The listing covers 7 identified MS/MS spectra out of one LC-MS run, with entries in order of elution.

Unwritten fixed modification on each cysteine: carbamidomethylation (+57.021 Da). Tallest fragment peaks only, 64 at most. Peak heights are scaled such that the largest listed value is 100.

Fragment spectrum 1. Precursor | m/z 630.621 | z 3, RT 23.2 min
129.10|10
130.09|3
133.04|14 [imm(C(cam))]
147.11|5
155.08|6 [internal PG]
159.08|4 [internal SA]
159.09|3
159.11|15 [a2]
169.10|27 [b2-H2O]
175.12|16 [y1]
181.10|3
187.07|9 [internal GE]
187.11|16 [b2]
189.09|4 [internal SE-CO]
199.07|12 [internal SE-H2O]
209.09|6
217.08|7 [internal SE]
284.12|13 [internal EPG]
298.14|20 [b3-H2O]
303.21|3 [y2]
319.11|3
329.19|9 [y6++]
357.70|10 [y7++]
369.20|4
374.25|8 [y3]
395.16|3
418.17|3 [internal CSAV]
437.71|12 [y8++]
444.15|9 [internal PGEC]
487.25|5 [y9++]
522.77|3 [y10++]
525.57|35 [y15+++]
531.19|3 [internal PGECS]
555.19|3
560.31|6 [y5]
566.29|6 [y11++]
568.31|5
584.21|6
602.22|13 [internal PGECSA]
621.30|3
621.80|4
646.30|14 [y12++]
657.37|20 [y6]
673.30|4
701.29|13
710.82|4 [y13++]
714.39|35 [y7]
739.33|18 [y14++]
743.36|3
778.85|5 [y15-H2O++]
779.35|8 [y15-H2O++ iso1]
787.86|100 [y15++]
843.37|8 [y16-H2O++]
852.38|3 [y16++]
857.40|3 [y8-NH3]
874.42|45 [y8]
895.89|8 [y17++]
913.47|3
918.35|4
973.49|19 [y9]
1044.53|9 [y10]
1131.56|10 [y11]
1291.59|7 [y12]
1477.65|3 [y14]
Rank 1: VSEPGECSAVCGPGEAKR, probability 99%

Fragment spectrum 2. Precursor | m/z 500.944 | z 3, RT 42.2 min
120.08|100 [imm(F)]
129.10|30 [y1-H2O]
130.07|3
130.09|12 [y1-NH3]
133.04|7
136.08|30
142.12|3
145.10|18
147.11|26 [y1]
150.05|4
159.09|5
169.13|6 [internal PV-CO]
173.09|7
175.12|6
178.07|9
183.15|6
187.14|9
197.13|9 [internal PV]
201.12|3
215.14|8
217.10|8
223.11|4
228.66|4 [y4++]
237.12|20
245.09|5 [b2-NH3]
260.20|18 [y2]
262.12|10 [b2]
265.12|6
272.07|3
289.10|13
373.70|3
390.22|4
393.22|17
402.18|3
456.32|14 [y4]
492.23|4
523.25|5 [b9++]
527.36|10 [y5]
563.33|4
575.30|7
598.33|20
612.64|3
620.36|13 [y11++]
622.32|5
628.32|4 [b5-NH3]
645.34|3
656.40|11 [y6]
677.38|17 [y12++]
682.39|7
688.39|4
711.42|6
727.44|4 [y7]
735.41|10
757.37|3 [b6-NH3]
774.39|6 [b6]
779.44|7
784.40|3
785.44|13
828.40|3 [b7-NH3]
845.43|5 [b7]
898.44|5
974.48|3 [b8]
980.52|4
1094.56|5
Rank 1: FNIRNEAEAPVIK, probability 99%

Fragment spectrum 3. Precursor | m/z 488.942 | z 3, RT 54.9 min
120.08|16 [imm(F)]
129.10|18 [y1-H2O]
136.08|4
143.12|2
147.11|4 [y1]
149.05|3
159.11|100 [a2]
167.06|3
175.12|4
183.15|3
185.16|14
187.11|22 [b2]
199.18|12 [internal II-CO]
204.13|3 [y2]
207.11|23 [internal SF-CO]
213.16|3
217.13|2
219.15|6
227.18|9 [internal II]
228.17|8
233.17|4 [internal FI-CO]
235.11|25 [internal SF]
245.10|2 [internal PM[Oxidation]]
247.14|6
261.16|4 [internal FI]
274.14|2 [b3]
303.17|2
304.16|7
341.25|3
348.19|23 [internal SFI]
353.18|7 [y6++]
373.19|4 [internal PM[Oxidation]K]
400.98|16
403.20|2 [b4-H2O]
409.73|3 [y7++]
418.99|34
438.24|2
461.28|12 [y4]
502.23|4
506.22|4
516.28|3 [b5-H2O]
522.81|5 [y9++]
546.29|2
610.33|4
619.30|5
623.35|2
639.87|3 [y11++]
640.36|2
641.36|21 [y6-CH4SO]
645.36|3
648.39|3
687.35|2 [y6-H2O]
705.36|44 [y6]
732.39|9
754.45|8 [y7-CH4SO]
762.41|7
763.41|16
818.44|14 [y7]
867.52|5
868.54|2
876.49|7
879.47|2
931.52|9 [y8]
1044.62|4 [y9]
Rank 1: SVSFIIIPM[Oxidation]KEGK, probability 99%

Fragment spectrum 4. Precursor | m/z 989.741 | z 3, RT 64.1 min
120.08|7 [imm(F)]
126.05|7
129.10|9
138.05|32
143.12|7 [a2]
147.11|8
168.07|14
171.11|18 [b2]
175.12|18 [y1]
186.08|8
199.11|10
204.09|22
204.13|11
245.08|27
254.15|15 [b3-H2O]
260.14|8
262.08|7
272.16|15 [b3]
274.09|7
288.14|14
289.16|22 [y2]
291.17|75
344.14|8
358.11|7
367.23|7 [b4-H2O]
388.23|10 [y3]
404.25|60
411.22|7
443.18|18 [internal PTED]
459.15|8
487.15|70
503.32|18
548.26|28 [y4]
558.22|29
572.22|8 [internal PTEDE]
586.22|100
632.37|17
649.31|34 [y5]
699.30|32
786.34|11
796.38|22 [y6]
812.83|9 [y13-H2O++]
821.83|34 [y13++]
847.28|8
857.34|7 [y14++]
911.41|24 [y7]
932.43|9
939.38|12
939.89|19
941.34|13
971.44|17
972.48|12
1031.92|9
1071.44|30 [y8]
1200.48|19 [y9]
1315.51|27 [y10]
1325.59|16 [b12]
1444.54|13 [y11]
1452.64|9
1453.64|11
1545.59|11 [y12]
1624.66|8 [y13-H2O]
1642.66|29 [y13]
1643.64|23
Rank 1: VATITCYDESNAPTEDECDFTCVNR, probability 99%

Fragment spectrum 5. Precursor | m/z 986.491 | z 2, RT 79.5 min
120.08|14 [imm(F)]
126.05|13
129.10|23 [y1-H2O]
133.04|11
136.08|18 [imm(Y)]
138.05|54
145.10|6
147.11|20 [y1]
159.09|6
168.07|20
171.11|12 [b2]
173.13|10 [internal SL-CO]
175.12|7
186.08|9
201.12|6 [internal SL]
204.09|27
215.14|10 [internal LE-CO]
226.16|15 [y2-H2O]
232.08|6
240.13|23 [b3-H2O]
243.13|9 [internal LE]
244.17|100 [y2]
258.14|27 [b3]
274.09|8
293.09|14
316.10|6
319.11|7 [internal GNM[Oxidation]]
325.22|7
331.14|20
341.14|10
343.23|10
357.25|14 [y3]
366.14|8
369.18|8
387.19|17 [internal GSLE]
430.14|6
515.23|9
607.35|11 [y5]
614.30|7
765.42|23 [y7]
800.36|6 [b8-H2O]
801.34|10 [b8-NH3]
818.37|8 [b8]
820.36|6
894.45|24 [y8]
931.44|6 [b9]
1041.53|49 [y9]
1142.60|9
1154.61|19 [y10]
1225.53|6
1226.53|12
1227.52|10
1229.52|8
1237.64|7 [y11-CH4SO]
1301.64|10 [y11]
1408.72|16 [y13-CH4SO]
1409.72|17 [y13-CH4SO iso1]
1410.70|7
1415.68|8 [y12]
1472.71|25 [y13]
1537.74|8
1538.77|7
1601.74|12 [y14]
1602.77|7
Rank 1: IGSLEGNM[Oxidation]IFEGTSYLPK, probability 99%

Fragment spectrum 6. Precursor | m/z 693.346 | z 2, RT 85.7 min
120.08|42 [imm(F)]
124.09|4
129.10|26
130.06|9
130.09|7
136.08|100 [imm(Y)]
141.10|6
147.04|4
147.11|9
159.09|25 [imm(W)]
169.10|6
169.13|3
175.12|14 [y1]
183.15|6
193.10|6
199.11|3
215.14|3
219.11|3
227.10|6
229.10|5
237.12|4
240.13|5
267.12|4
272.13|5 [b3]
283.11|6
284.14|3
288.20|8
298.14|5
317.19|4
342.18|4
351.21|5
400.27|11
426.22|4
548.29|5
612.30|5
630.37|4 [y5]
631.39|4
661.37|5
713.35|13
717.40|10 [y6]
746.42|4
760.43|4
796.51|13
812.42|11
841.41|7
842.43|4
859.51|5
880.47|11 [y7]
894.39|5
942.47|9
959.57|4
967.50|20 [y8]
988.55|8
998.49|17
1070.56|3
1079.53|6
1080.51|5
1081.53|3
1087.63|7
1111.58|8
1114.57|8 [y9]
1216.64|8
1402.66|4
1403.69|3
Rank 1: GDVFSYSGVLWR, probability 98%

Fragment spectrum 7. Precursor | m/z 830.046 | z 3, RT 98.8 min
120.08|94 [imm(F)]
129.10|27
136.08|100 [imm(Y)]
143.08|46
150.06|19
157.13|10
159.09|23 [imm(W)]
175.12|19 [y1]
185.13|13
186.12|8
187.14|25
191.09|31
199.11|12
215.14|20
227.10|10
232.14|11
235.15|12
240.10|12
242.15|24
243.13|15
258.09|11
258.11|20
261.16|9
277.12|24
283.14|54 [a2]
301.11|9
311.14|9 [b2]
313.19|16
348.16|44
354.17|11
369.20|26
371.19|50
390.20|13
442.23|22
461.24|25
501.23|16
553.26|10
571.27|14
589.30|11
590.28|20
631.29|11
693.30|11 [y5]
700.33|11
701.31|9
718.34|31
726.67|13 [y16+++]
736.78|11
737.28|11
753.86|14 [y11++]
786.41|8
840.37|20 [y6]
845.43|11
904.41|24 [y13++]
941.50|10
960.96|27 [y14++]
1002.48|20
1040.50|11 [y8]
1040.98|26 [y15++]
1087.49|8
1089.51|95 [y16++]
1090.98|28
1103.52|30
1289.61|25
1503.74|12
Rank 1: YFPCIWDRYFSIFQCTER, probability 99%

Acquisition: The material is from Dicentrarchus labrax. Serum proteins run briefly into SDS-PAGE, excised as a single band, trypsin digested; peptides separated by reverse-phase nanoLC (Vanquish Neo) and analysed label-free on an Orbitrap Exploris 480. Sample details: material: blood serum. Enzymatic digestion was performed using trypsin. Measured on Orbitrap Exploris 480.